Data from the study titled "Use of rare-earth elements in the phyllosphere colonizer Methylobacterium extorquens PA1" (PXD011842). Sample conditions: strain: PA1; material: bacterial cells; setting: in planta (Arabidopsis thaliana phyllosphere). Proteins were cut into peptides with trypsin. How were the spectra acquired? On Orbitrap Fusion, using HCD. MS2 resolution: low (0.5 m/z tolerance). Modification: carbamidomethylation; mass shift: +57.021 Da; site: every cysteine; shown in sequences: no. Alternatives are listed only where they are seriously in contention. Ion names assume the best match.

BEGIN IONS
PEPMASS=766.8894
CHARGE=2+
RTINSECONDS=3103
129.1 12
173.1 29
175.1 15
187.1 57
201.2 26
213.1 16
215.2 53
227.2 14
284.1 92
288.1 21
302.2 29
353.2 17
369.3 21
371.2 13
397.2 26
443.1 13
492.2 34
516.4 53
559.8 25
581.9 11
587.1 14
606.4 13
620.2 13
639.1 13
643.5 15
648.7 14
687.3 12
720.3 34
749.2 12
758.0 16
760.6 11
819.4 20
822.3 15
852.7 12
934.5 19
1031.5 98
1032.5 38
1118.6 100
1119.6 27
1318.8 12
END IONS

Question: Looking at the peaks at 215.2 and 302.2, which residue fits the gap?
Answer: Between the peaks lies a gap of 87.0, matching serine (S), for which the residue mass is 87.0.

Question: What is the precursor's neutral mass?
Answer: The calculation (m/z − 1.00728) × 2 returns 1531.764 Da.

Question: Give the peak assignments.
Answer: 175.1 (y1), 492.2 (y4), 606.4 (y5), 720.3 (y6), 819.4 (y7), 934.5 (y8), 1031.5 (y9), 516.4 (y9(2+)), 1118.6 (y10), 559.8 (y10(2+)), 1318.8 (y12), 215.2 (b2), 302.2 (b3), 284.1 (b3-H2O), 397.2 (b4-H2O), 187.1 (a2), 758.0 (parent-H2O(2+)), 1032.5 (y9 13C), 1119.6 (y10 13C)

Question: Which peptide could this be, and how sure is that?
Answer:
- TLSISPDVNNPGYR (99%)

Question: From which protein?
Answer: Methionine synthase (metH, A0AAX3WM97), residues 146 to 159; number of other genes with the same peptide: 1.